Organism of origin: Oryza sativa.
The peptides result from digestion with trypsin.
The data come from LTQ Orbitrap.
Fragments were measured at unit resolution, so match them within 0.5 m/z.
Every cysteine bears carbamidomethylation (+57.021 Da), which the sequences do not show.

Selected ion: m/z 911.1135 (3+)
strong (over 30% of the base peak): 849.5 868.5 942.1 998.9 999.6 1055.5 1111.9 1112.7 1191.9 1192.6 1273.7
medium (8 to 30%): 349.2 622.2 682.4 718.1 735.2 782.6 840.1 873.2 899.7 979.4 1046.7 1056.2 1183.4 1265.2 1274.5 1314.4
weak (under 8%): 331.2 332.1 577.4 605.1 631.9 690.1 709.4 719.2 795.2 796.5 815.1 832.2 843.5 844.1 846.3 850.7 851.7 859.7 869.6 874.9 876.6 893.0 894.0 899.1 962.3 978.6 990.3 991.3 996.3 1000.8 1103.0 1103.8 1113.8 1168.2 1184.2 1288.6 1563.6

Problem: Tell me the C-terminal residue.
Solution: Lysine (K).

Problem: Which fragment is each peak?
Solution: 709.4 y7, 796.5 y8, 1046.7 y10, 631.9 y12++, 682.4 y13++, 782.6 y15++, 840.1 y16++, 868.5 y17++, 942.1 y18++, 998.9 y19++, 1055.5 y20++, 1111.9 y21++, 1192.6 y22++, 795.2 y22+++, 1273.7 y23++, 873.2 y24+++, 349.2 b3, 622.2 b5, 1168.2 b22++, 1183.4 y22-H2O++, 331.2 b3-H2O, 978.6 b8-H2O, 979.4 b8-NH3, 735.2 b6 or b13++, 849.5 b7 or y23+++

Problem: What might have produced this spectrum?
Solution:
  NAYCLLNFGDSITTDHISPAGSIHK [0.99]

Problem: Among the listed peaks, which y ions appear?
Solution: y7, y8, y10, y12, y13, y15, y16, y17, y18, y19, y20, y21, y22, y23 and y24.